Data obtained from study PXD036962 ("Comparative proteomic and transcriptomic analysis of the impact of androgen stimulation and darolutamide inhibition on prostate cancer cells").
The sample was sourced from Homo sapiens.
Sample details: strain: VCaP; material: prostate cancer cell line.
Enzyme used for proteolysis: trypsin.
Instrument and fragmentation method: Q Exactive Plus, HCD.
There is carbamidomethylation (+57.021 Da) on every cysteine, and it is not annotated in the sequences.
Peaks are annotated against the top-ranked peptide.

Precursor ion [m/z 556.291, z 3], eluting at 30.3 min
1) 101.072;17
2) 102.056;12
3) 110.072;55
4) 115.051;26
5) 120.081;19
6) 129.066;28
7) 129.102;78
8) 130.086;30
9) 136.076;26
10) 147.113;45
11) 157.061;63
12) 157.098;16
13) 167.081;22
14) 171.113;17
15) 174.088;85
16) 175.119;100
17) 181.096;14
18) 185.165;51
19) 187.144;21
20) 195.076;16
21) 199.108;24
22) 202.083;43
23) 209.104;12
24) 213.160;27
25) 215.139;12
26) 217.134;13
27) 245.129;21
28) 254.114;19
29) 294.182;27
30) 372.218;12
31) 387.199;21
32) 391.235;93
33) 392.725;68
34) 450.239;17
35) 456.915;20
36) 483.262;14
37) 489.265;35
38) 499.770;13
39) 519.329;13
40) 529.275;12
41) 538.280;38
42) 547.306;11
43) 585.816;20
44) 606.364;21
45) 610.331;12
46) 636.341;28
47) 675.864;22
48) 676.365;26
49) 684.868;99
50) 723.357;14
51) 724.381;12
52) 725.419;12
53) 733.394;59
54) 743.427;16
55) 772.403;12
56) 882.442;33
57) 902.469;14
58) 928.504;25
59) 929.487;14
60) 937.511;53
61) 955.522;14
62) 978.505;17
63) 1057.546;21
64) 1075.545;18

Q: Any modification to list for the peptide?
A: No.

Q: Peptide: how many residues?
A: Residues: 15.

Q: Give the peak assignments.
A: y1 = 147.113, y2 = 294.182, y3 = 391.235, y4 = 519.329, y5 = 606.364, y6 = 743.427, y6(2+) = 372.218, y8 = 928.504, y9 = 1057.546, y9(2+) = 529.275, y10(2+) = 585.816, y11(2+) = 636.341, y12(2+) = 684.868, y12(3+) = 456.915, y13(2+) = 733.394, y13(3+) = 489.265, b2 = 202.083, y1-18 = 129.102, y1-17 = 130.086, y6-18 = 725.419, y12-18(2+) = 675.864, y13-18(2+) = 724.381, a2 = 174.088, PT-28 internal = 171.113, PT-18 internal = 181.096, TL-28 internal = 187.144, PT internal = 199.108, TL internal = 215.139, PF-28 internal = 217.134, PF internal = 245.129, Imm-Q = 101.072, Imm-E = 102.056, Imm-H = 110.072, Imm-F = 120.081, y12-18(2+) 13C = 676.365

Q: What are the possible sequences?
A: NSPPTLEGQHSKPFK
Assignment confidence: firm
Lower-ranked matches: none